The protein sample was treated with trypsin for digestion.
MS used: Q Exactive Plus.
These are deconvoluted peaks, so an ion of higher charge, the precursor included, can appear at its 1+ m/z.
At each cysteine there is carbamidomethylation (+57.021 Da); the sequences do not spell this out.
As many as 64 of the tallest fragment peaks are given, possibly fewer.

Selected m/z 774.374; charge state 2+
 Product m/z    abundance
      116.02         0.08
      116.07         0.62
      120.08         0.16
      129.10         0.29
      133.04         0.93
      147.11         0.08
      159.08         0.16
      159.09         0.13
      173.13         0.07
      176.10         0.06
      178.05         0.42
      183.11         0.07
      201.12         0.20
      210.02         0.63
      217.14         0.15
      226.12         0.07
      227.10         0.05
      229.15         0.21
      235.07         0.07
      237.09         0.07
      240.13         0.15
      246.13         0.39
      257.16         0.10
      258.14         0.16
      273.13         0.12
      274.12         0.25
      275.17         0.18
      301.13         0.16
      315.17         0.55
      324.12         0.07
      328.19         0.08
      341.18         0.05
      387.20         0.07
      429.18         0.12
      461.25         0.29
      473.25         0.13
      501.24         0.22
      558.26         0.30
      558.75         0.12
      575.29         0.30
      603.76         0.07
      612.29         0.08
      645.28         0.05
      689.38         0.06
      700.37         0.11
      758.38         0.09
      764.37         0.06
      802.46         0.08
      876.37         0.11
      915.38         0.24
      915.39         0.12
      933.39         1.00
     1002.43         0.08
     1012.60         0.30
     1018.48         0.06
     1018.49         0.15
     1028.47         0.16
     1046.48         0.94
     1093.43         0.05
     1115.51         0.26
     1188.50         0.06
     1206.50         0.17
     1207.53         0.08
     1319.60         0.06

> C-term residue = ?
Proline, i.e. P.

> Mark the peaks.
- 116.07: y1
- 229.15: y2
- 274.12: b2
- 876.37: b7
- 933.39: b8
- 1046.48: b9
- 1206.50: b10
- 603.76: b10(2+)
- 1319.60: b11
- 915.39: b8-H2O
- 1028.47: b9-H2O
- 1188.50: b10-H2O
- 133.04: a1
- 246.13: a2
- 1018.48: a9
- 387.20: internal-LCL

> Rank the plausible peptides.
#1 CIKDEETGLCLLP: 0.99

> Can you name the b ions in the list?
b2, b7, b8, b9, b10 and b11.

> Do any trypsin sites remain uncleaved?
Missed cleavages: 1; C-terminal to K3.

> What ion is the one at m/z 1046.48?
m/z 1046.48 is due to b9, that is, the first 9 residues (CIKDEETGL), charge 1+.